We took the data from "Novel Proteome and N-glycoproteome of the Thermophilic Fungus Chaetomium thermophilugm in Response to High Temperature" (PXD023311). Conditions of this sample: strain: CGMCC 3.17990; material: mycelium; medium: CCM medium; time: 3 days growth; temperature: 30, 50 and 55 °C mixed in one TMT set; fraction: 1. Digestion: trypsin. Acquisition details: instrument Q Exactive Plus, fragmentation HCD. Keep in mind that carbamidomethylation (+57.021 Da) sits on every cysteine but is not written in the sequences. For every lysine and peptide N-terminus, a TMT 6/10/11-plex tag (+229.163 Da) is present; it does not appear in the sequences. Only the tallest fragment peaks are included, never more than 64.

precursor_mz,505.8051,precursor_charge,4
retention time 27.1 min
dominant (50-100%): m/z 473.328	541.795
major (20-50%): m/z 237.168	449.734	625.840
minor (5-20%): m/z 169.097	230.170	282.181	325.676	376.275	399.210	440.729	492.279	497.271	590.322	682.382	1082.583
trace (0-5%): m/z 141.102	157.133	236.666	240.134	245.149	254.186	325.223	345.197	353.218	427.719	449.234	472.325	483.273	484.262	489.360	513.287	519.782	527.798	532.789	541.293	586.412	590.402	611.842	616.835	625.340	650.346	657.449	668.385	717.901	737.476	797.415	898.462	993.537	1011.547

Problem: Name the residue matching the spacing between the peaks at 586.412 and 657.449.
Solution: Difference 71.037, in line with alanine (A) (residue mass 71.037).

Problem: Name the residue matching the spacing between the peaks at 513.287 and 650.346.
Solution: With a residue mass of 137.059, histidine (H) matches the gap of 137.059.

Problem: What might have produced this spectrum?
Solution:
  DPAHFTIAPALAIPK (high, 99%)

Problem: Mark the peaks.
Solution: 473.328 -> y2 | 541.795 -> b8 2+ | 625.840 -> b10 2+ | 449.734 -> b6 2+ | 237.168 -> y2 2+ | 376.275 -> y1 | 497.271 -> b7-H2O 2+ | 440.729 -> b6-H2O 2+ | 682.382 -> b11 2+ | 1082.583 -> b8 | 590.322 -> b9 2+ | 399.210 -> b5 2+ | 282.181 -> int(IAP) | 230.170 -> cleaved tag | 325.676 -> b4 2+ | 169.097 -> int(PA) | 650.346 -> b4 | 353.218 -> int(IAPA) | 1011.547 -> b7 | 532.789 -> b8-H2O 2+ | 345.197 -> b1 | 717.901 -> b12 2+ | 797.415 -> b5 | 898.462 -> b6 | 513.287 -> b3 | 586.412 -> y3 | 240.134 -> int(APA) | 141.102 -> int(PA-CO) | 657.449 -> y4 | 616.835 -> b10-H2O 2+ | 993.537 -> b7-H2O

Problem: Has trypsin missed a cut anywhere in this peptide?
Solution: Zero.

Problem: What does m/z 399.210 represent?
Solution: Peak at m/z 399.210, assigned b5 2+: the first 5 residues (DPAHF), charge 2+.